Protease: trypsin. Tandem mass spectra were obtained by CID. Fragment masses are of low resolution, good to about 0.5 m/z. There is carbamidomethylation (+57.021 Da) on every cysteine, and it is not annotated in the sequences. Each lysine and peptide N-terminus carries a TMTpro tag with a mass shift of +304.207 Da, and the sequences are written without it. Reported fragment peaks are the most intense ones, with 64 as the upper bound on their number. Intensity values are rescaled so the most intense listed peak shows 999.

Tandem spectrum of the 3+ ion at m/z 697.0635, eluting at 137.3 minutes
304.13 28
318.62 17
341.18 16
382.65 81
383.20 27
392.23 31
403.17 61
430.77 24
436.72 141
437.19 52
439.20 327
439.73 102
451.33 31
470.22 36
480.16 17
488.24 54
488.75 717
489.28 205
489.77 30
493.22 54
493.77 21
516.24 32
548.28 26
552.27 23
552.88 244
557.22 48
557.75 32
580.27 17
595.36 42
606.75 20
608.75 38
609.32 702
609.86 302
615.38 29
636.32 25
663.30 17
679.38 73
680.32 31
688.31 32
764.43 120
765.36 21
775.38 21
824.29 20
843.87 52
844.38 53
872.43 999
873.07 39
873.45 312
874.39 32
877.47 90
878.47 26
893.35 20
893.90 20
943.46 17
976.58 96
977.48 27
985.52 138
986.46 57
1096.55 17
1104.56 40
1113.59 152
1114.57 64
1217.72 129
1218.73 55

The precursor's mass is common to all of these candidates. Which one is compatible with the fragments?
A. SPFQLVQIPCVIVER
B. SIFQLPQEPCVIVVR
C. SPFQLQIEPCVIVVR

SPFQLVQIPCVIVER, option A.

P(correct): 0.99
Annotation:
* 304.13 = y2
* 403.17 = y3
* 516.24 = y4
* 615.38 = y5
* 775.38 = y6
* 872.43 = y7
* 436.72 = y7^2+
* 985.52 = y8
* 493.22 = y8^2+
* 1113.59 = y9
* 557.22 = y9^2+
* 392.23 = b1
* 489.28 = b2
* 636.32 = b3
* 764.43 = b4
* 382.65 = b4^2+
* 877.47 = b5
* 439.20 = b5^2+
* 976.58 = b6
* 488.75 = b6^2+
* 1104.56 = b7
* 552.88 = b7^2+
* 1217.72 = b8
* 609.32 = b8^2+
* 765.36 = b4 isotope
* 878.47 = b5 isotope
* 977.48 = b6 isotope
* 986.46 = y8 isotope
* 1114.57 = y9 isotope
* 1218.73 = b8 isotope